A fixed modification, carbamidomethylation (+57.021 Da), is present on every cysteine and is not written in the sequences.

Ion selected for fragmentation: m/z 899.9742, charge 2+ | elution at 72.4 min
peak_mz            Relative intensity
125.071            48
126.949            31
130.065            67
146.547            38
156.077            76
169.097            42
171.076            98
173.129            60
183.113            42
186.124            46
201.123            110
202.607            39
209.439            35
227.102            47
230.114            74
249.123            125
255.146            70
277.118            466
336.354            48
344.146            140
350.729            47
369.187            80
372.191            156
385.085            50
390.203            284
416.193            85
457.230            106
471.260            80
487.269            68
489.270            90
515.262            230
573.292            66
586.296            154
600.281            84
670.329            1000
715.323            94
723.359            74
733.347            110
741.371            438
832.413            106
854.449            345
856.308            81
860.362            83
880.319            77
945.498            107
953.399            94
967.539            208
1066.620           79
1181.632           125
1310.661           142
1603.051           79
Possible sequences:
1. EFLVEDVIIAPGFNVH (prob. 0.99)
Calculated monoisotopic mass: 1797.9301 Da
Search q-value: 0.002
Precursor neutral mass: 1797.934 Da
Order taken from the database: E1-F2, P11-F13
Peak labels: y1 (156.077), internal AP (169.097), a2 (249.123), y2 (255.146), b2 (277.118), internal VED (344.146), y3 (369.187), b3-H2O (372.191), b3 (390.203), internal PGFN (416.193), internal LVED (457.230), b4-H2O (471.260), b4 (489.270), internal PGFNV (515.262), y6 (670.329), b6-H2O (715.323), b6 (733.347), y7 (741.371), b7 (832.413), y8 (854.449), b8 (945.498), y9 (967.539), y10 (1066.620), y11 (1181.632), y12 (1310.661)

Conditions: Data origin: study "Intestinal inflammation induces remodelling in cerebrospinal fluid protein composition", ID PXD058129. organism=Mus musculus. The peptides come from proteins digested with trypsin. Mass spectrometer used: Q Exactive.